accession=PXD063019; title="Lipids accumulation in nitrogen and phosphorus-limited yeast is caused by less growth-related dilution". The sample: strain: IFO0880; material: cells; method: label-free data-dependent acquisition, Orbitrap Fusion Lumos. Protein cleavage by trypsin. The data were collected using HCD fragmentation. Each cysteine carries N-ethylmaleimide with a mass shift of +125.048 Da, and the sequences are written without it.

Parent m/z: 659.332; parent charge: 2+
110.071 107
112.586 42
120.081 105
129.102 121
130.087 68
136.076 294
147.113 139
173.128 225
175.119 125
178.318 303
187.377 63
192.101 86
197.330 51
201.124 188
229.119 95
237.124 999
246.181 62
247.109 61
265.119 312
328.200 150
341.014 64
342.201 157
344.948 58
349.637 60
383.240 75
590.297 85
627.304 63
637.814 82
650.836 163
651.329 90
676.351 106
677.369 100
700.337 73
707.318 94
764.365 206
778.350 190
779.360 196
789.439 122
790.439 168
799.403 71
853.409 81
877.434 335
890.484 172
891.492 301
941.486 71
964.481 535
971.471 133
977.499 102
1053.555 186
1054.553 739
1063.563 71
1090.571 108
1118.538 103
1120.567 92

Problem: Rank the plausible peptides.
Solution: TYYTLSDEVVK (very high)

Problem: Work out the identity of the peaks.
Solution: y1-H2O 129.102 | y1-NH3 130.087 | Y immonium 136.076 | y1 147.113 | a2 237.124 | y2 246.181 | b2-H2O 247.109 | b2 265.119 | y6 676.351 | y7 789.439 | y8 890.484 | y9 1053.555

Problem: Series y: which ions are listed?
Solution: y1, y2, y6, y7, y8 and y9.

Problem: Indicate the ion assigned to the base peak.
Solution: The annotation at m/z 237.124 is a2, which stands for the first 2 residues (TY), charge 1+, minus CO.

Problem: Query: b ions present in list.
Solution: b2.